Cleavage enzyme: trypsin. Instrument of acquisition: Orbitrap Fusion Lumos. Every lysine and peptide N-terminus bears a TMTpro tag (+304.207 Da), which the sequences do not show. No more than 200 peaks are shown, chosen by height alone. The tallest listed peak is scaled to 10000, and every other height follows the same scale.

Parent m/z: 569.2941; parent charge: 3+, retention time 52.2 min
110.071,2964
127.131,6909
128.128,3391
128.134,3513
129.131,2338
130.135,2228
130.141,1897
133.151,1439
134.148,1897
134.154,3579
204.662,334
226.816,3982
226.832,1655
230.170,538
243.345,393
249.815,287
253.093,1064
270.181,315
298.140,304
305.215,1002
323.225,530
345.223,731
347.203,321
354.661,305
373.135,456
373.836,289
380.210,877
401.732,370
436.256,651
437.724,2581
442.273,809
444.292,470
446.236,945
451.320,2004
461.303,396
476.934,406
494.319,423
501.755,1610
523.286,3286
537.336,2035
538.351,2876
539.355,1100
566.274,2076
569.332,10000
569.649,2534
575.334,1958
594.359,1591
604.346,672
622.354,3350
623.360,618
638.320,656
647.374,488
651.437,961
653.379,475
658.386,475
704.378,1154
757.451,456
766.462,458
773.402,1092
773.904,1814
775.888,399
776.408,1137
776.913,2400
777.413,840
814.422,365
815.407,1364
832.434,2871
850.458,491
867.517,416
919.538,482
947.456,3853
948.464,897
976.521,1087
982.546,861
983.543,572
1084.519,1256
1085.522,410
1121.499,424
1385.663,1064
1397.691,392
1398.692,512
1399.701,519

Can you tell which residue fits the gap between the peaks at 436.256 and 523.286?
That is a gap of 87.030, so it matches serine (S) (residue mass 87.032).

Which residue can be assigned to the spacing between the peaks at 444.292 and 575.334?
The difference is 131.042, which corresponds to methionine (M), residue mass 131.040.

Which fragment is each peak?
| m/z | ion |
|---|---|
| 345.223 | y3 |
| 444.292 | y4 |
| 575.334 | y5 |
| 704.378 | y6 |
| 832.434 | y7 |
| 947.456 | y8 |
| 1084.519 | y9 |
| 436.256 | b1 |
| 523.286 | b2 |
| 622.354 | b3 |
| 380.210 | b4++ |
| 437.724 | b5++ |
| 501.755 | b6++ |
| 566.274 | b7++ |
| 814.422 | y7-H2O |
| 815.407 | y7-NH3 |
| 604.346 | b3-H2O |
| 594.359 | a3 |
| 253.093 | internal HD |
| 270.181 | internal VIG |
| 373.135 | internal DQE |
| 110.071 | imm. H |
| 305.215 | cleaved tag |
| 127.131 | tag reporter |
| 128.128 | tag reporter |
| 128.134 | tag reporter |
| 129.131 | tag reporter |
| 130.135 | tag reporter |
| 130.141 | tag reporter |
| 133.151 | tag reporter |
| 134.148 | tag reporter |
| 134.154 | tag reporter |
| 623.360 | b3 13C |
| 948.464 | y8 13C |
| 1085.522 | y9 13C |

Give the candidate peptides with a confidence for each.
MSVHDQEMVIGR (confidence 99%)

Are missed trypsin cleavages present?
The peptide contains none.

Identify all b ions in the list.
b1, b2, b3, b4, b5, b6 and b7.

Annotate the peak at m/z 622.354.
Identity of m/z 622.354: b3 - the first 3 residues (MSV), charge 1+.

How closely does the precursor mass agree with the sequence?
Calculated m/z: 569.2943; error: -0.4 ppm.